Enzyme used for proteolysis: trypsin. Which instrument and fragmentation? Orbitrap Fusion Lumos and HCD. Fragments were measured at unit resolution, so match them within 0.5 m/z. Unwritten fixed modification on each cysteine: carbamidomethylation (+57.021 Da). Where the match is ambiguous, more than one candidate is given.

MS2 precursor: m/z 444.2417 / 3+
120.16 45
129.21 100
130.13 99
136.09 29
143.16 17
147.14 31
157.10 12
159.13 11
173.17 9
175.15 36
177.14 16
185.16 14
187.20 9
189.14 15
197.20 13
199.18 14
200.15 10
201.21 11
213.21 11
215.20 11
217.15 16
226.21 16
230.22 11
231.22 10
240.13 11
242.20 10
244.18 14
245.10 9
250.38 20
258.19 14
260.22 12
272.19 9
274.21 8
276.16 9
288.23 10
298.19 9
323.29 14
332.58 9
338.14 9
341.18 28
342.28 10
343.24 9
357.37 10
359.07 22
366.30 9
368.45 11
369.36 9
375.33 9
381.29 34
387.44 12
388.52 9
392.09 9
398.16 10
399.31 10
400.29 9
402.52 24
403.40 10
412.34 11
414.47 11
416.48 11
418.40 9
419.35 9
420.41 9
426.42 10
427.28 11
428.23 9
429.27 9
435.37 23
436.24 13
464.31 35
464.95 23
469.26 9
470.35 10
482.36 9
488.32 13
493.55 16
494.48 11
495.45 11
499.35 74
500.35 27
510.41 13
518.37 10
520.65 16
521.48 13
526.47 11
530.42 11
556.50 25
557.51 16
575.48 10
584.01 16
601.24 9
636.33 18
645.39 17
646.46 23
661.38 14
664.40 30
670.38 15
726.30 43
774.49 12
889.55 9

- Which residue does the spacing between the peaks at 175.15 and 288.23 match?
  Between the peaks lies a gap of 113.08, matching leucine or isoleucine (L/I), for which the residue mass is 113.08.

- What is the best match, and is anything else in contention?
  SEKPDKFPNLR
Probability correct: 0.99

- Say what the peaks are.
  y1 175.15; y2 288.23; y4 499.35; y5 646.46; y6 774.49; y7 889.55; b2 217.15; y4-NH3 482.36; b2-H2O 199.18; a2 189.14; imm. F 120.16; y4 iso1 500.35

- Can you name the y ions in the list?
  y1, y2, y4, y5, y6 and y7.

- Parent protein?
  Selenoprotein F (A0A913X530), residues 101 to 111.

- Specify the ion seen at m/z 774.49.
  m/z: 774.49 | Ion: y6 | Description: the last 6 residues (KFPNLR), charge 1+